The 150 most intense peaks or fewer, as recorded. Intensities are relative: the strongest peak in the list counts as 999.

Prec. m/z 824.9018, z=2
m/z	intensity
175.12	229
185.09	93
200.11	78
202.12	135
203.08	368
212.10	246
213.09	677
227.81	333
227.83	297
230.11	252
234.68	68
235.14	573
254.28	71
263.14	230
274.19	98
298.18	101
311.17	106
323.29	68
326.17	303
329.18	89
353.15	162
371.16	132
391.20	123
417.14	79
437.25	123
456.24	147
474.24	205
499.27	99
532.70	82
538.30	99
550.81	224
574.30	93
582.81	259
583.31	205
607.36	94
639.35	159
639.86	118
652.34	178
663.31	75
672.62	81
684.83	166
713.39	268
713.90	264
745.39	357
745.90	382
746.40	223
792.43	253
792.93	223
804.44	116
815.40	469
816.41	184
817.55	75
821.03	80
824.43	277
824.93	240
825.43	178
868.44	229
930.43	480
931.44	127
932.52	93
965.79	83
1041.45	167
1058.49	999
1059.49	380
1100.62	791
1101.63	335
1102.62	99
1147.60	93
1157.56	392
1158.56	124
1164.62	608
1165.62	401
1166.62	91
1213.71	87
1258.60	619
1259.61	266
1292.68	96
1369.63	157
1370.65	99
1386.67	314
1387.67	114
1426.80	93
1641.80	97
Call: YVQTVQDYNTYVR (confidence 0.99)
PTMs: none
Monoisotopic mass: 1647.7893 Da
Intensity explained: 38%
Backbone bonds with an ion: 11 of 12
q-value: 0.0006
Order not fixed by the main ion series: Y1-V2
Fragment matches: 175.12 = y1; 235.14 = a2; 263.14 = b2; 274.19 = y2; 311.17 = int(VQT-H2O); 329.18 = int(VQT); 391.20 = b3; 437.25 = y3; 474.24 = b4-H2O; 538.30 = y4; 652.34 = y5; 684.83 = y11-H2O^2; 815.40 = y6; 816.41 = y6 iso1; 930.43 = y7; 931.44 = y7 iso1; 1041.45 = y8-NH3; 1058.49 = y8; 1059.49 = y8 iso1; 1157.56 = y9; 1158.56 = y9 iso1; 1258.60 = y10; 1259.61 = y10 iso1; 1369.63 = y11-NH3; 1386.67 = y11; 1387.67 = y11 iso1

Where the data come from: Proteins were cut into peptides with trypsin. The mass spectrometer used for acquisition was Orbitrap Exploris 240.